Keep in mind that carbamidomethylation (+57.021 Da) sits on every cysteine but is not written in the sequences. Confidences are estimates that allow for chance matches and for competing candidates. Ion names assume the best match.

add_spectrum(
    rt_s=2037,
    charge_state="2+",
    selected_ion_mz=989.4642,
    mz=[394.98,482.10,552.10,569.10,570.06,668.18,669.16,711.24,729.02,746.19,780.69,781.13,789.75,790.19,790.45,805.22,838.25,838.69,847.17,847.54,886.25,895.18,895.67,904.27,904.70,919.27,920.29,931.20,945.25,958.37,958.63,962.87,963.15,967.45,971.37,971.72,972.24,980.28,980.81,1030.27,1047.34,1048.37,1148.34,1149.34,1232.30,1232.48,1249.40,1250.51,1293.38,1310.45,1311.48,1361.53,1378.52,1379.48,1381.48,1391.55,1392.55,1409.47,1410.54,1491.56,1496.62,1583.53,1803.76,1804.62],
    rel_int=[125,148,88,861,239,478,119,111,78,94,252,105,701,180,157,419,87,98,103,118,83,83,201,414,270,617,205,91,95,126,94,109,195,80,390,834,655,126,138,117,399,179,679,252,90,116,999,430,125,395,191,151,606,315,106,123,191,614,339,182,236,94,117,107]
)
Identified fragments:
m/z 394.98: y3
m/z 482.10: y4
m/z 569.10: y5
m/z 668.18: y6
m/z 805.22: y7
m/z 919.27: y8
m/z 1047.34: y9
m/z 1148.34: y10
m/z 1249.40: y11
m/z 1378.52: y12
m/z 1491.56: y13
m/z 746.19: y13 2+
m/z 789.75: y14 2+
m/z 847.54: y15 2+
m/z 904.27: y16 2+
m/z 729.02: b7
m/z 931.20: b9
m/z 1310.45: b12
m/z 1409.47: b13
m/z 1496.62: b14
m/z 1583.53: b15
m/z 1803.76: b17
m/z 552.10: y5-NH3
m/z 1030.27: y9-NH3
m/z 1232.48: y11-NH3
m/z 1361.53: y12-NH3
m/z 780.69: y14-H2O 2+
m/z 838.25: y15-H2O 2+
m/z 711.24: b7-H2O
m/z 1293.38: b12-NH3
m/z 1391.55: b13-H2O
m/z 1392.55: b13-NH3
m/z 1381.48: a13
m/z 980.28: p-H2O 2+
m/z 570.06: y5 iso1
m/z 669.16: y6 iso1
m/z 920.29: y8 iso1
m/z 1048.37: y9 iso1
m/z 1149.34: y10 iso1
m/z 1250.51: y11 iso1
m/z 1311.48: b12 iso1
m/z 1379.48: y12 iso1
m/z 1410.54: b13 iso1
m/z 1804.62: b17 iso1
Match: GINDSLETTQNHVSSGYR
Match confidence: 99%
Chemical formula: C81H128N26O32
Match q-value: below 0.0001

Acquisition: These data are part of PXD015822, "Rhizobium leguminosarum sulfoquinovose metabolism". The material is from Rhizobium cf. leguminosarum. Conditions of this sample: material: whole cell lysate; treatment: sulfoquinovose. Digestion enzyme: trypsin. Fragmentation: CID; instrument: LTQ Orbitrap Elite. Fragments were measured at unit resolution, so match them within 0.5 m/z.